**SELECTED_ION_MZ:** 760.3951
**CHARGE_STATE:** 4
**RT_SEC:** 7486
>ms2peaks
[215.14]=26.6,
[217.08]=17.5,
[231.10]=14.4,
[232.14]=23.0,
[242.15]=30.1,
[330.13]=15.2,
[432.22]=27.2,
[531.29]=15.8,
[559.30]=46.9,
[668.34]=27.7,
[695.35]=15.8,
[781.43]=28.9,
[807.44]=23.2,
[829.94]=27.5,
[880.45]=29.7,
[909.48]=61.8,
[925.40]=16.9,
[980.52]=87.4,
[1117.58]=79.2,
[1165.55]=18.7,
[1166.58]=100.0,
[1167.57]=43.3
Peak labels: 232.14: y2 +GR; 432.22: y4 +AE; 531.29: y5 +V; 668.34: y6 +H; 781.43: y7 +I; 909.48: y8 +Q; 980.52: y9 +A; 1117.58: y10 +H; 559.30: y10 2+; 829.94: y15 2+; 880.45: y16 2+ +T; 242.15: b2 +LQ; 807.44: b7; 1166.58: b10 +TEE; 215.14: int IT; 217.08: int TD; 231.10: int TE; 330.13: int DVD
Proposed peptides:
1. LQVEHTVTEEITDVDLVHAQIHVAEGR (confidence 99%)
Modifications: none
Formula: C131H212N38O45
Theoretical neutral mass: 3037.5469 Da
Precursor error: +1.5 ppm
Matched intensity: 88%
Bonds covered: 13 of 26
Protein's organism: Homo sapiens
Precursor neutral mass: 3037.551 Da

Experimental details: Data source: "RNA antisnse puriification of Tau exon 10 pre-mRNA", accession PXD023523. This sample is of Homo sapiens origin. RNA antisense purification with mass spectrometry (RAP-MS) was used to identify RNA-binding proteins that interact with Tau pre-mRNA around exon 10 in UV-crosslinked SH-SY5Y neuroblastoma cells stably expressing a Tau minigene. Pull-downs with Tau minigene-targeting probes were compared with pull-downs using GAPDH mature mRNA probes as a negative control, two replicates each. Conditions of this sample: strain: SH-SY5Y; material: cells; genotype: stably expressing Tau minigene; treatment: Tau minigene pre-mRNA probe pull-down; extract: RNA antisense purification after UV crosslinking. The digesting enzyme was trypsin. Data were collected with HCD fragmentation on Q Exactive HF.